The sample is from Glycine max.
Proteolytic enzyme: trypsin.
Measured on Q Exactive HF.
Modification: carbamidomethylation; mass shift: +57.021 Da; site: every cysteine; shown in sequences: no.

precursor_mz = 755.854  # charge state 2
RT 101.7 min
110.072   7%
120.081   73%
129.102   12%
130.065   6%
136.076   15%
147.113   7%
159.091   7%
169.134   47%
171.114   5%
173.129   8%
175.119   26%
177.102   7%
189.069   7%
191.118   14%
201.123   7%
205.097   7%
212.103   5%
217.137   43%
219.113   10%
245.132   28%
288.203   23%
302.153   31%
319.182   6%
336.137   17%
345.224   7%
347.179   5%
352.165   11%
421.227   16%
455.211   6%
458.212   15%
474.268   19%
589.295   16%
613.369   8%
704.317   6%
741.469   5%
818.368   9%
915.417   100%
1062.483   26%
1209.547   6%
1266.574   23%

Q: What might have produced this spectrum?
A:
- LMGFFPNDDEVAR | 99%

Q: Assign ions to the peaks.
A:
  120.081 imm. F
  171.114 int VA
  175.119 y1
  177.102 int GF-CO
  189.069 int MG
  205.097 int GF
  212.103 int PN
  217.137 a2
  245.132 b2
  302.153 b3
  336.137 int MGF
  345.224 y3
  352.165 int GFF
  458.212 y8^2
  474.268 y4
  589.295 y5
  704.317 y6
  818.368 y7
  915.417 y8
  1062.483 y9
  1209.547 y10
  1266.574 y11

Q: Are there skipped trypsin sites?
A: No missed cleavages.

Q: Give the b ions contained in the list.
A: b2 and b3.

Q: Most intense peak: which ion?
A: m/z 915.417 corresponds to y8, i.e. the last 8 residues (PNDDEVAR), charge 1+.

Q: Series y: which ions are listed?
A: y1, y3, y4, y5, y6, y7, y8, y9, y10 and y11.